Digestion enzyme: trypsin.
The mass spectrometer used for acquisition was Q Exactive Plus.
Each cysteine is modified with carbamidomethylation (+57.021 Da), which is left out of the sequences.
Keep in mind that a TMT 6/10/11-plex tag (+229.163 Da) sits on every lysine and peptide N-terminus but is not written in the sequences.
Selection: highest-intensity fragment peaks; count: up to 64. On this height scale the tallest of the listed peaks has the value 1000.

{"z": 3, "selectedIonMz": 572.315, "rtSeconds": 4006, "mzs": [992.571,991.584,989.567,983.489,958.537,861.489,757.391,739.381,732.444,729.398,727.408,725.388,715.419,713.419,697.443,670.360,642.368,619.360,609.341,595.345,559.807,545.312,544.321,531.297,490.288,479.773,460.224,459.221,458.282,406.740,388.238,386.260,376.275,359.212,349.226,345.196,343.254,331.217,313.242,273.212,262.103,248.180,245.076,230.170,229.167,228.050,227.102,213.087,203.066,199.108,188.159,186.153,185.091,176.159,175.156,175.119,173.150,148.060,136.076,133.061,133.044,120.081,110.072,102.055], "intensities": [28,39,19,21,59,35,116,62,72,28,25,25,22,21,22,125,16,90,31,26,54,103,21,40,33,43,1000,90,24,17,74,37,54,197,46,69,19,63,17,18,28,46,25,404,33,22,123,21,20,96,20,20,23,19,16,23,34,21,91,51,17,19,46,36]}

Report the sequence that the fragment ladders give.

Precursor neutral mass is 1713.923 Da (m/z 572.315, charge state 3+).

Starting from water plus a proton (19.018), the y series reads from the C-terminus:
y1 148.060: +129.042 = E
y2 262.103: +114.043 = N
y3 619.360: +357.257 = K(+229.16)
y4 732.444: +113.084 = L/I
y5 861.489: +129.045 = E
y6 958.537: +97.048 = P
Remainder from the last y ion to MH+: 756.39 = a stretch of undetermined residues

b ladder, read from the N-terminal end, beginning with a proton (1.007):
b1 359.212: +358.205 = E with the terminal +229.16
b ion 670.360: +311.148 = a stretch of undetermined residues
b ion 757.391: +87.031 = S
b ion 983.489: +226.098 = a gap that may be E + P (this step gives no order)

That gives E{311.148}SPELKNE; these steps do not settle the rest. Mass does not tell L from I, so L stands for either.

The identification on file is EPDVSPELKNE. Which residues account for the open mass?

- PDV: calculated 311.148, observed 311.148
Total: 1713.919 Da calculated, 1713.923 Da from the precursor.

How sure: almost certain, 99%
Fragment matches: {"y1": 148.060, "y2": 262.103, "y3": 619.360, "y4": 732.444, "y5": 861.489, "y6": 958.537, "y6(2+)": 479.773, "b1": 359.212, "b4": 670.360, "b5": 757.391, "b7": 983.489, "y2-NH3": 245.076, "y4-NH3": 715.419, "b5-H2O": 739.381, "a1": 331.217, "a4": 642.368, "a5": 729.398, "internal PELK": 697.443, "E immonium": 102.055, "tag ion": 230.170}